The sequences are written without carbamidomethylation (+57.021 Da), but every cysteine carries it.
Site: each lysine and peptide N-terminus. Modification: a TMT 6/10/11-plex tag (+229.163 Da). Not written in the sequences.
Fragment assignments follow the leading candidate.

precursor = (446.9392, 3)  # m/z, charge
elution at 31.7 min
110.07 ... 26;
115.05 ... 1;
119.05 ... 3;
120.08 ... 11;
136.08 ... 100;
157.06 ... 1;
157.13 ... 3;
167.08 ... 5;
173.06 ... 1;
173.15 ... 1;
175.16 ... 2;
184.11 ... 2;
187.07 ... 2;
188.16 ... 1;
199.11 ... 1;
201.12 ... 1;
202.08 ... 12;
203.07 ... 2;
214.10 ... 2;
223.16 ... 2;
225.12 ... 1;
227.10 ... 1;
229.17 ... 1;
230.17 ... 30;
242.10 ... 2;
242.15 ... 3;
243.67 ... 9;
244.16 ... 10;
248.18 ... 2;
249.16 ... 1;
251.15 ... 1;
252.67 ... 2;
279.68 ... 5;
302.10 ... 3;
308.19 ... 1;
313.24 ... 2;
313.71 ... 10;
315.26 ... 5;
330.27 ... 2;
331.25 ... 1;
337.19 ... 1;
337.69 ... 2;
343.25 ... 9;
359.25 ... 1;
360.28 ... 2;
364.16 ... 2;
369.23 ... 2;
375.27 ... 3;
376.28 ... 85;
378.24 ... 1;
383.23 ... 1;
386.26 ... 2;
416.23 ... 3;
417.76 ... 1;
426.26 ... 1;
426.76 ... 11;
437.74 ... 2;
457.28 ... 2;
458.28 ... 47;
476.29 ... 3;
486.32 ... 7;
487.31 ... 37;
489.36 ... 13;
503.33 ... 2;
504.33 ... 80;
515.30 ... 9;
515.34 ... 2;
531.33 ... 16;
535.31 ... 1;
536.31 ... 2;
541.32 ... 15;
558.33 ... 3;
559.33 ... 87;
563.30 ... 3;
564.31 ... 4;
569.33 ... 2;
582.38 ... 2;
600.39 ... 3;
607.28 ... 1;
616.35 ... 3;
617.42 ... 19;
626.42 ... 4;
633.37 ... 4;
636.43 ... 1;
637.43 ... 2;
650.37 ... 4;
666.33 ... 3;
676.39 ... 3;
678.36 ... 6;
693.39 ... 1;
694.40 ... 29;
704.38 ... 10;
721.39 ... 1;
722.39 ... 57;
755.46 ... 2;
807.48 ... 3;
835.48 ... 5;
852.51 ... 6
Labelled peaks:
376.28	y1
504.33	y2
252.67	y2++
617.42	y3
343.25	b1
458.28	b2
559.33	b3
722.39	b4
835.48	b5
359.25	y1-NH3
486.32	y2-H2O
487.31	y2-NH3
244.16	y2-NH3++
600.39	y3-NH3
541.32	b3-H2O
704.38	b4-H2O
315.26	a1
531.33	a3
694.40	a4
807.48	a5
242.15	internal LQ
136.08	imm(Y)
230.17	tag ion
Candidate: IDTYLQK - medium
Observed mass: 1337.796 Da

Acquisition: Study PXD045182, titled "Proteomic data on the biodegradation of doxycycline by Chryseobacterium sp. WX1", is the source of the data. Material from Chryseobacterium sp. P567 was analysed. Conditions of this sample: strain: WX1; material: cells; time: 24 h; medium: doxycycline degradation medium. Peptides were generated by digestion with trypsin. Acquired on Orbitrap Exploris 480 with HCD.